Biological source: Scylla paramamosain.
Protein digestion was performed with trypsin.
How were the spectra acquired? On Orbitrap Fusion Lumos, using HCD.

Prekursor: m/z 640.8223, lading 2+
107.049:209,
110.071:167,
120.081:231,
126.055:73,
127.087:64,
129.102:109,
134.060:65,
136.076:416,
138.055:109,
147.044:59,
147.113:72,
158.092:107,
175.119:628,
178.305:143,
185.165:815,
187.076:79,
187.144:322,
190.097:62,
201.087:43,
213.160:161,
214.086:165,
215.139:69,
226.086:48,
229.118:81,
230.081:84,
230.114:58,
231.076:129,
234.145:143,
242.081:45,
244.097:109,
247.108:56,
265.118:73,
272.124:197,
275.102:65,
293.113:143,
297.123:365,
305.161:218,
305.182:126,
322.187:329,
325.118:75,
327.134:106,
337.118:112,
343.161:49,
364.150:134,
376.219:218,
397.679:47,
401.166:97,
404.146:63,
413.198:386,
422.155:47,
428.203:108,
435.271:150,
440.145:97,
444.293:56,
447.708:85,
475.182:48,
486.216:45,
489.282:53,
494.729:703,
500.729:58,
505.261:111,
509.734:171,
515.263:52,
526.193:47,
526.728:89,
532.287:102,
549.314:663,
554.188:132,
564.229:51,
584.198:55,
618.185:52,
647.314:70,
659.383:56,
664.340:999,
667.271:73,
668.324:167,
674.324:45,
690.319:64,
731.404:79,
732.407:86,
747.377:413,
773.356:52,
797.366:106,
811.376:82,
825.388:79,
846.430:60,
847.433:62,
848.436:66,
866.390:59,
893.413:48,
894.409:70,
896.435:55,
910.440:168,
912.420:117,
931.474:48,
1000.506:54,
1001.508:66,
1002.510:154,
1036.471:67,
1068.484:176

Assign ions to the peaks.
147.113 is y1 +K, 234.145 is y2 +S, 305.182 is y3 +A, 376.219 is y4 +A, 505.261 is y5 +E, 668.324 is y6 +Y, 797.366 is y7 +E, 896.435 is y8 +V, 1068.484 is y10 +GD, 213.160 is b2 +LV, 129.102 is y1-H2O, 185.165 is a2, 136.076 is imm(Y)

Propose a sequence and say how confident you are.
{"LVGDVEYEAASK": "99%"}

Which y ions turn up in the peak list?
y1, y2, y3, y4, y5, y6, y7, y8 and y10.